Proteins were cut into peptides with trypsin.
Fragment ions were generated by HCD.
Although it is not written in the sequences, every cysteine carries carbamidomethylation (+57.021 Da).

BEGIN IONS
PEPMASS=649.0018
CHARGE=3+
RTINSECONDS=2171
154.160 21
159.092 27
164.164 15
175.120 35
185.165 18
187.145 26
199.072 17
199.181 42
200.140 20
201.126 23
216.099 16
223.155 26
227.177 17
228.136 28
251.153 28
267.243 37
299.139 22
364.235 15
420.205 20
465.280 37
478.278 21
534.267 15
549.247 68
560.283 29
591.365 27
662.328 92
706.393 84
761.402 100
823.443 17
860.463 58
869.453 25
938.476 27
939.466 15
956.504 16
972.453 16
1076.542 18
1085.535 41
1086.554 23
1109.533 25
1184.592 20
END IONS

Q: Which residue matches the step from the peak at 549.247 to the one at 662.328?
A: Here the gap is 113.081, a match for leucine or isoleucine (L/I) with its residue mass of 113.084.

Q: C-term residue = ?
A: It is arginine (R).

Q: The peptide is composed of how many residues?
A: 16 residues long.

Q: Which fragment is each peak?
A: 175.120 [y1]; 420.205 [y3]; 549.247 [y4]; 662.328 [y5]; 761.402 [y6]; 860.463 [y7]; 1076.542 [y9]; 251.153 [b2]; 364.235 [b3]; 478.278 [b4]; 591.365 [b5]; 706.393 [b6]; 869.453 [b7]; 1085.535 [b9]; 1184.592 [b10]; 938.476 [b8-H2O]; 939.466 [b8-NH3]; 534.267 [b9-H2O^2+]; 223.155 [a2]; 199.181 [int II-CO]; 200.140 [int IN-CO]; 227.177 [int II]; 228.136 [int IN]

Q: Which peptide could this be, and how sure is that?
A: HIINIDYSEVVLENMR
Est. probability: 99%

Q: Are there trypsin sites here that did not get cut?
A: There are none.

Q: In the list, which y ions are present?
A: y1, y3, y4, y5, y6, y7 and y9.

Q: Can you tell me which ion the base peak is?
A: The ion at m/z 761.402 is y6, corresponding to the last 6 residues (VLENMR), charge 1+.